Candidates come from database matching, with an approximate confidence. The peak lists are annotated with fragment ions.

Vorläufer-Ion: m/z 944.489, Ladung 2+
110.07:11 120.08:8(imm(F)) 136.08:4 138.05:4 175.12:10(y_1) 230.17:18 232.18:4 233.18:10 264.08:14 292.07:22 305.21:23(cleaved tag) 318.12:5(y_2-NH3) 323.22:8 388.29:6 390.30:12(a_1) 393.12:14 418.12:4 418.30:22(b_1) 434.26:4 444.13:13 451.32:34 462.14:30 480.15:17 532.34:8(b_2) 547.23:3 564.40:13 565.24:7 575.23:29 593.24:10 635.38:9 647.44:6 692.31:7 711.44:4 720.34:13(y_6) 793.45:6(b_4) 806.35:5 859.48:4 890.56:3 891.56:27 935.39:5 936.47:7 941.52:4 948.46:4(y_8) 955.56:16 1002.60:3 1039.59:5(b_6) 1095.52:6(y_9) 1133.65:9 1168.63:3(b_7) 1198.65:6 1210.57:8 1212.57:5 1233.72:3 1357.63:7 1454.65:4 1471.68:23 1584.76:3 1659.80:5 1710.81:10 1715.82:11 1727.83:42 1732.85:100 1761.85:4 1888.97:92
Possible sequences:
#1 [+304.2071]-INFNFVEAQSVC[+57.0215]R 90%
PTMs: a TMTpro tag on the N-terminus and carbamidomethylation on C12 | Chemical formula: C77[13C]7H131N21[15N]2O24S | Theoretical neutral mass: 1886.9634 Da | Intensity explained: 15% | Backbone bonds with an ion: 7 of 12 | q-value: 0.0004 | Protein match: Lymphatic vessel endothelial hyaluronic acid receptor 1 (LYVE1, A0A9F2W9W5) | Protein's organism: Python bivittatus

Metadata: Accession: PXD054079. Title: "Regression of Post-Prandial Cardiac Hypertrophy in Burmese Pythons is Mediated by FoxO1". The sample under study is from Python bivittatus. Experimental condition: material: heart ventricle tissue; mixed: pooled feeding timepoints (TMT multiplex). Peptides were produced with trypsin as the protease. Instrument for these spectra: Q Exactive HF-X. Where isotope peaks gave a fragment's charge, it was converted to its singly charged m/z.